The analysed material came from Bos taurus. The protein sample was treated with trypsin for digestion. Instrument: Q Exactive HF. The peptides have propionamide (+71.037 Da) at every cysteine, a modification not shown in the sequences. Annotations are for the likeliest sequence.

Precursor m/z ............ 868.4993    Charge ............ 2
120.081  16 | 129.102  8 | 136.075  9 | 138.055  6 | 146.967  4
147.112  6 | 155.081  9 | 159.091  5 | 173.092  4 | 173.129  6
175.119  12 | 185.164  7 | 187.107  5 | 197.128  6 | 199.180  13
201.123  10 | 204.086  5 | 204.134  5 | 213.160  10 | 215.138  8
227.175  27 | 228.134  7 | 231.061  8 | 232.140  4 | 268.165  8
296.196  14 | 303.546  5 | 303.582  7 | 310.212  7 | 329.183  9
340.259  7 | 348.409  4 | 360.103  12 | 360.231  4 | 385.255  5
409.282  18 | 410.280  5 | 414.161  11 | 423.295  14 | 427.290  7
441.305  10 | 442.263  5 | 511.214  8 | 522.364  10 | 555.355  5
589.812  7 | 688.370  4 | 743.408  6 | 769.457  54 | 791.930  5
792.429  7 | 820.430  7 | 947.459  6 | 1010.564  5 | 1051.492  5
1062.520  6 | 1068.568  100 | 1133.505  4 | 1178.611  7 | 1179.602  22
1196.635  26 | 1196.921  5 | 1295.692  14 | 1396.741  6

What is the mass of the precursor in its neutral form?
1734.984 Da, i.e. (m/z − 1.00728) × 2.

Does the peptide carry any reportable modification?
Negative.

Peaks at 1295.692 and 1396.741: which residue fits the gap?
A residue mass of 101.048, that of threonine (T), matches the observed gap of 101.049.

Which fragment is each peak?
- y1 +R, 175.119
- y3 +PL, 385.255
- y7, 769.457
- y10 +PSD, 1068.568
- y11 +Q, 1196.635
- y12 +V, 1295.692
- y13 +T, 1396.741
- b2 +LL, 227.175
- b3 +L, 340.259
- b4 +T, 441.305
- y11-H2O, 1178.611
- y11-NH3, 1179.602
- y11-H2O++, 589.812
- b4-H2O, 423.295
- b5-H2O, 522.364
- a2, 199.180
- int. TV-CO, 173.129
- int. LT-H2O, 197.128
- int. TV, 201.123
- int. LT, 215.138
- int. VQ, 228.134
- int. TVQ, 329.183
- int. LLTV, 427.290
- int. LTVQ, 442.263

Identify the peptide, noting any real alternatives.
{"LLLTVQPSDPLSSPLR": 0.99}

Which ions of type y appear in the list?
y1, y3, y7, y10, y11, y12 and y13.

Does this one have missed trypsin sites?
Count: 0.